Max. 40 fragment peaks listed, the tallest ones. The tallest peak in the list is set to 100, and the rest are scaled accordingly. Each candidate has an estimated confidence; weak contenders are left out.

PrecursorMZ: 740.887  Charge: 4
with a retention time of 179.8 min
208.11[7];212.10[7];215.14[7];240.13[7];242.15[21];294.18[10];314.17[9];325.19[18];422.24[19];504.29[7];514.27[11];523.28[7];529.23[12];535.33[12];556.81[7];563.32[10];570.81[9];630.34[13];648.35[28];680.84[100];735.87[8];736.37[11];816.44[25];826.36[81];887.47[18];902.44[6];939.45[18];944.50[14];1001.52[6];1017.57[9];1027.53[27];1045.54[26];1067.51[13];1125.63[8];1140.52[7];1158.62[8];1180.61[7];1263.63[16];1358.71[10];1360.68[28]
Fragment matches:
y4+	529.23
y7+ +PAE	826.36
y8+ +L	939.45
y9+ +Q	1067.51
y11+ +PV	1263.63
y12+ +P	1360.68
y12++	680.84
b4+	504.29
b6+ +GS	648.35
b8+ +PA	816.44
b9+ +A	887.47
b10+ +G	944.50
b11+ +T	1045.54
b11++	523.28
b12+ +L	1158.62
b14+ +AE	1358.71
y13-H2O++	735.87
b6-H2O+	630.34
b11-H2O+	1027.53
b11-H2O++	514.27
b12-H2O++	570.81
TL internal	215.14
PAA internal	240.13
LQ internal	242.15
PPV internal	294.18
LAE internal	314.17
PVQ internal	325.19
QPPV internal	422.24
PPVQL internal	535.33
y13-H2O++ 13C	736.37
Assignment: RSFLGSPAAGTLAELQPPVQLPAEGC[Carbamidomethyl]HR picked at isotope +1 - good, 90%
Calculated mass: 2958.5134 Da; Share of listed intensity explained: 89%; Cleavages seen: 14 of 27; Source protein: Calmodulin-regulated spectrin-associated protein 1 (CAMSAP1, Q5T5Y3); Position in protein: 370-397; Protein's organism: Homo sapiens; Measured neutral mass: 2959.519 Da (M+1 peak); Order taken from the database: R1-L4, G5-S6, P7-A8, A13-E14, L15-Q16, P18-V19, P22-E24, G25-R28

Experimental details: Taxonomy: Homo sapiens. Conditions of this sample: material: cell line; strain: OVCAR5. Proteins were cut into peptides with trypsin. Fragmentation method: HCD.